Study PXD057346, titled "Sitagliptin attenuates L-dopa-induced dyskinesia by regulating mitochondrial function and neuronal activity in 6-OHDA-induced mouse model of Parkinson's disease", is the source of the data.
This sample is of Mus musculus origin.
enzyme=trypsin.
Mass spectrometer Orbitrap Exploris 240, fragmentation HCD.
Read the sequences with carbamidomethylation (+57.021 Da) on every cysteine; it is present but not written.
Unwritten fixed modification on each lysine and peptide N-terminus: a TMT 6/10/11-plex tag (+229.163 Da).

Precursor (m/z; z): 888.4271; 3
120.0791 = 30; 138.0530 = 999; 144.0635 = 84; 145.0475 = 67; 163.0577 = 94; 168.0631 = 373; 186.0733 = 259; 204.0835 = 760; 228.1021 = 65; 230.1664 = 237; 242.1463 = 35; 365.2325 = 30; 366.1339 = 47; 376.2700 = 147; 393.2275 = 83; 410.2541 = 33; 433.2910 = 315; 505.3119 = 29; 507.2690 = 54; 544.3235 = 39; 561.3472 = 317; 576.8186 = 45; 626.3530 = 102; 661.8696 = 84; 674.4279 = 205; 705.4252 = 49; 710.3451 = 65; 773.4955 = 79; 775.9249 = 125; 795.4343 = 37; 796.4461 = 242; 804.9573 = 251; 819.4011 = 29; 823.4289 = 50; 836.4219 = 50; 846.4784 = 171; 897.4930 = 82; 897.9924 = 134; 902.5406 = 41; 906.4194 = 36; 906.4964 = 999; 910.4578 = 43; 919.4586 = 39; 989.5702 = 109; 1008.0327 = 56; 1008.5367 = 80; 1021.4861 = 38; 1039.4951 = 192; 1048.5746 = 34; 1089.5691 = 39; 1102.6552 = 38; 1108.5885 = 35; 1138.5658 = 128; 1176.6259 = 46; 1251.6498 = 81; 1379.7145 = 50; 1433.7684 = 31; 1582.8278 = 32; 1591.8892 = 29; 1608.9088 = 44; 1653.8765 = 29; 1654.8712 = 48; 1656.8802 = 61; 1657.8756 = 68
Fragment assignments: 376.27: y1 +K, 433.29: y2 +G, 561.35: y3 +Q, 674.43: y4 +L, 773.50: y5 +V, 902.54: y6 +E, 989.57: y7 +S, 1102.66: y8 +L, 393.23: b1 +Y, 507.27: b2 +N, 836.42: b5 +LSE, 1048.57: b7 +VL, 1176.63: b8 +Q, 544.32: y3-NH3, 819.40: b5-NH3, 365.23: a1, 138.05: HexNAc fragment oxonium, 144.06: HexNAc fragment oxonium, 168.06: HexNAc-2H2O oxonium, 186.07: HexNAc-H2O oxonium, 204.08: HexNAc oxonium, 366.13: HexHexNAc oxonium, 804.96: Y0 2+, 906.50: Y1 2+, 1008.03: Y2 2+, 1608.91: Y0, 242.15: LQ internal, 230.17: whole tag, 1008.54: Y2 2+ iso1
Putative IDs:
1. YNLSEVLQGK, glycosylated (about 1054 Da of glycan, composition uncertain) | good
Neutral mass: 2662.259 Da